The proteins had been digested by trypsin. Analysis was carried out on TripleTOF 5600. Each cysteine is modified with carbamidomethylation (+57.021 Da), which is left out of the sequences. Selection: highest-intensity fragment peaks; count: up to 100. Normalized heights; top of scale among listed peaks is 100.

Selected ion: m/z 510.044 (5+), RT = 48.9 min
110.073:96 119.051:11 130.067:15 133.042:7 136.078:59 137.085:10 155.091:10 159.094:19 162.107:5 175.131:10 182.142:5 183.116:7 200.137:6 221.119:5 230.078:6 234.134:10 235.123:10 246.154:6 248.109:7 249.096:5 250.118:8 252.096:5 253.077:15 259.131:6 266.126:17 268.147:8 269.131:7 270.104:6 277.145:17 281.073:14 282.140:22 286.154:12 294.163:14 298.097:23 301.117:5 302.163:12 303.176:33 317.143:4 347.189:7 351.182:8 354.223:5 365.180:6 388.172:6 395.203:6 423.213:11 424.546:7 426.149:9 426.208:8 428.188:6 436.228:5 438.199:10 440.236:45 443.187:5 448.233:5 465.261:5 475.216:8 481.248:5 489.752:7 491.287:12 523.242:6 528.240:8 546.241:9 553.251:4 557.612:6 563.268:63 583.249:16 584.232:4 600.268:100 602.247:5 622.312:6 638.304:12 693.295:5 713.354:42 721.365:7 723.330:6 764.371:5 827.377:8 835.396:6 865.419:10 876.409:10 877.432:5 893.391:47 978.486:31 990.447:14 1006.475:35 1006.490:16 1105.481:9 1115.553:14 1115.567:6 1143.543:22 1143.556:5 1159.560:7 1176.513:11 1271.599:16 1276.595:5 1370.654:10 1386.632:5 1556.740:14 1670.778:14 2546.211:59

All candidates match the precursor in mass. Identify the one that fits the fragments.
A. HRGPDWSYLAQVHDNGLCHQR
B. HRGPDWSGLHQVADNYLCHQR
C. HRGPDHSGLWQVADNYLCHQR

Choice B (HRGPDWSGLHQVADNYLCHQR).

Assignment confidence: 99%
Peak labels: 303.176 y2, 440.236 y3, 600.268 y4, 713.354 y5, 876.409 y6, 990.447 y7, 1105.481 y8, 553.251 y8++, 1176.513 y9, 638.304 y10++, 294.163 b2, 351.182 b3, 448.233 b4, 563.268 b5, 282.140 b5++, 893.391 b8, 1006.490 b9, 1143.543 b10, 1271.599 b11, 424.546 b11+++, 1370.654 b12, 721.365 b13++, 481.248 b13+++, 1556.740 b14, 1670.778 b15, 286.154 y2-NH3, 423.213 y3-NH3, 583.249 y4-NH3, 1386.632 y11-NH3, 277.145 b2-NH3, 546.241 b5-NH3, 438.199 b8-H2O++, 827.377 b15-NH3++, 978.486 a9, 1115.553 a10, 230.078 internal DN, 266.126 internal HQ, 298.097 internal CH, 301.117 internal ADN, 395.203 internal SGLH, 426.208 internal RGPD, 436.228 internal GLHQ, 110.073 H immonium, 133.042 C(cam) immonium, 136.078 Y immonium, 159.094 W immonium